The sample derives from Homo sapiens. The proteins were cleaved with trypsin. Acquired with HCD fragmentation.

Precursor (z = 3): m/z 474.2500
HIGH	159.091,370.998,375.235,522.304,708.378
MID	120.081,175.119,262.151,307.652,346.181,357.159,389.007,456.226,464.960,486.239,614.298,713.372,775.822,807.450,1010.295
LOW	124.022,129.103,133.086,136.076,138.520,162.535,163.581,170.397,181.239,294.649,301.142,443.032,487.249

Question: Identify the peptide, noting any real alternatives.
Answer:
1) KEPMQVWFLSR (99%)

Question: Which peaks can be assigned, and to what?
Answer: 175.119 (y_1) | 262.151 (y_2) | 375.235 (y_3) | 522.304 (y_4) | 708.378 (y_5) | 807.450 (y_6) | 486.239 (b_4) | 614.298 (b_5) | 307.652 (b_5++) | 713.372 (b_6) | 346.181 (y_5-NH3++) | 357.159 (internal-PMQ) | 456.226 (internal-PMQV) | 120.081 (Imm-F) | 159.091 (Imm-W)

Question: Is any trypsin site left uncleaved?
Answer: Number missed: 1, directly after K1.